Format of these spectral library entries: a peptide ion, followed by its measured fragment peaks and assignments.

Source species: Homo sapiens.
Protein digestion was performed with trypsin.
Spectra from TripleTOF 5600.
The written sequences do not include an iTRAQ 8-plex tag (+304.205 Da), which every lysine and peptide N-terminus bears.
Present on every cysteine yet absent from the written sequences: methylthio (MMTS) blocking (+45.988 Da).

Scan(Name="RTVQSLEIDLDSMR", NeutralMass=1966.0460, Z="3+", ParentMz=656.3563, peakList=[(451.320, 1000), (393.191, 782, "y3"), (201.183, 706), (145.105, 581), (798.445, 578), (621.310, 555, "y5"), (219.190, 520), (522.358, 508), (442.268, 493), (175.119, 432, "y1"), (736.331, 382, "y6"), (110.074, 349), (559.829, 345, "b7^2"), (203.184, 336), (673.881, 321, "b9^2"), (141.100, 320), (143.110, 318), (623.400, 310), (434.259, 259), (205.193, 245), (1964.089, 244), (438.758, 244, "b5^2"), (418.306, 229), (978.447, 218, "y8"), (161.111, 214), (911.532, 214), (798.451, 203), (1090.657, 199, "a7"), (508.218, 199, "y4"), (395.255, 198, "b4^2"), (201.127, 188), (315.177, 186), (147.109, 183), (440.276, 183), (444.292, 183), (1228.632, 181), (305.208, 176), (793.500, 170), (139.088, 169), (414.278, 169), (136.075, 168), (221.195, 168), (1118.636, 168, "b7"), (555.351, 164), (452.283, 157), (522.307, 155), (215.141, 153), (858.516, 153, "b5-H2O"), (101.071, 153, "immonium Q"), (153.107, 153), (159.101, 153), (1089.663, 151), (173.132, 137), (342.213, 137), (353.752, 137), (616.392, 124), (130.068, 123), (849.407, 123, "y7"), (911.548, 123), (650.338, 123), (304.227, 122), (661.423, 122, "b3"), (163.108, 122), (197.125, 122)])
Reliability: very strong, 99%

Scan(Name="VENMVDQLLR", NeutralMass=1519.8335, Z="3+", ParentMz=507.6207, peakList=[(647.365, 1000, "b3"), (644.381, 938, "y5"), (404.279, 717, "b1"), (175.120, 484, "y1"), (529.342, 415, "y4"), (533.319, 396, "b2"), (402.985, 335), (743.450, 289, "y6"), (730.441, 288), (691.390, 286), (244.094, 256), (617.354, 242), (305.213, 220, "whole tag"), (502.331, 214), (778.400, 210, "b4"), (201.188, 169), (673.385, 167), (104.054, 157, "immonium M"), (305.215, 151), (158.099, 142), (512.325, 142, "y4-NH3"), (418.303, 129), (401.283, 129, "y3"), (219.199, 128), (562.355, 128), (145.102, 114), (147.111, 114), (160.095, 114), (227.066, 114), (288.211, 100), (357.178, 100), (141.094, 100), (143.100, 100), (779.420, 100), (229.122, 97), (566.361, 88), (304.230, 86), (215.139, 85), (401.977, 85), (403.279, 85), (403.982, 75), (169.099, 71), (226.084, 71), (183.110, 71), (197.129, 71), (663.383, 71), (750.402, 71, "a4"), (791.452, 71), (788.432, 59), (790.453, 57), (874.464, 46, "y7"), (764.373, 43), (811.501, 37), (828.473, 28), (829.384, 28), (829.500, 28), (877.456, 28, "b5"), (989.490, 28), (993.345, 28), (618.369, 26), (731.433, 21), (1309.918, 15), (1286.745, 14)])
Reliability: very strong, 99%